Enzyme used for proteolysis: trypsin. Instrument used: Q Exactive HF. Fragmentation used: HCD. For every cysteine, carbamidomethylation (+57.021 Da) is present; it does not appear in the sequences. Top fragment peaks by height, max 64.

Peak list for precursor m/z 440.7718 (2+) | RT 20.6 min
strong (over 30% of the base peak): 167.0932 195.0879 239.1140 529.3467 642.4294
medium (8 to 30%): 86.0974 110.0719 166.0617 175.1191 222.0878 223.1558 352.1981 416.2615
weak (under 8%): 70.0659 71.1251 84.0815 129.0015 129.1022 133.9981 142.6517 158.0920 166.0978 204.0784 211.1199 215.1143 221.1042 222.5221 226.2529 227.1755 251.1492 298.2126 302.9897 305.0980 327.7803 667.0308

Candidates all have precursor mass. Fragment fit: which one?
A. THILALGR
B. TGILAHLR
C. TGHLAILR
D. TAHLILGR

A - THILALGR. Matching b and y ions: 6 for A, 1 for B, 1 for C and 1 for D.

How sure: near certain, 99%
Marked peaks: Imm-L/I = 86.0974 | Imm-H = 110.0719 | y1-NH3+ = 158.0920 | y1+ = 175.1191 | a2+ = 211.1199 | y2-NH3+ = 215.1143 | b2-H2O+ = 221.1042 | int(HI-CO) = 223.1558 | int(IL) = 227.1755 | b2+ = 239.1140 | int(HI) = 251.1492 | int(ILA) = 298.2126 | b3+ = 352.1981 | y4+ = 416.2615 | y5+ = 529.3467 | y6+ = 642.4294